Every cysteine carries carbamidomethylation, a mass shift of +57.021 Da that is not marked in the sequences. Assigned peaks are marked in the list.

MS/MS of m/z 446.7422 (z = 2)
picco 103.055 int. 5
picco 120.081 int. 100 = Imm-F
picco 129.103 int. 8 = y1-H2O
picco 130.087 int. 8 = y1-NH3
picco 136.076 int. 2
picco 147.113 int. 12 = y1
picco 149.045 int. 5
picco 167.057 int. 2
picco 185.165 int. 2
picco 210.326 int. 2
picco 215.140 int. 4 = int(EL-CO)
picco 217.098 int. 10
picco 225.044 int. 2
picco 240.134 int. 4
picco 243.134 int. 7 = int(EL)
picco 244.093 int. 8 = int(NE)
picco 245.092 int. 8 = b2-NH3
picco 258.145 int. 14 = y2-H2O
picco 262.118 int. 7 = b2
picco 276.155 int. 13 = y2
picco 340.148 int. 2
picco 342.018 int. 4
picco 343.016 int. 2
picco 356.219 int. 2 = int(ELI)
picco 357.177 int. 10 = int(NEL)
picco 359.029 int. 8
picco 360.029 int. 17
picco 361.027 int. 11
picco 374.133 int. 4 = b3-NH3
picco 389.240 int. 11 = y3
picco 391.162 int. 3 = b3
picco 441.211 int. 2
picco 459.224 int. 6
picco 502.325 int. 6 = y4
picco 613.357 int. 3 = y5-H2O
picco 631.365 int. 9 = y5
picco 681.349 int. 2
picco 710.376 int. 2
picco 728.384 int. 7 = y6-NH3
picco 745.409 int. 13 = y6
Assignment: FNELIEK
Certainty: 99%
Mods: none
Chemical formula: C41H65N9O13
Monoisotopic mass: 891.4702 Da
Backbone bonds with an ion: 6 of 6
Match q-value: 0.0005
Precursor neutral mass: 891.470 Da
Residues the ladder does not order: none

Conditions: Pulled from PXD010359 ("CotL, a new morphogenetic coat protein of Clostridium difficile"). This sample is of Clostridioides difficile 630 origin. Recorded for this sample: strain: 630; material: spores; extract: total spore proteins, urea 8 M. For digestion, trypsin was used. Which instrument and fragmentation? Q Exactive HF and HCD.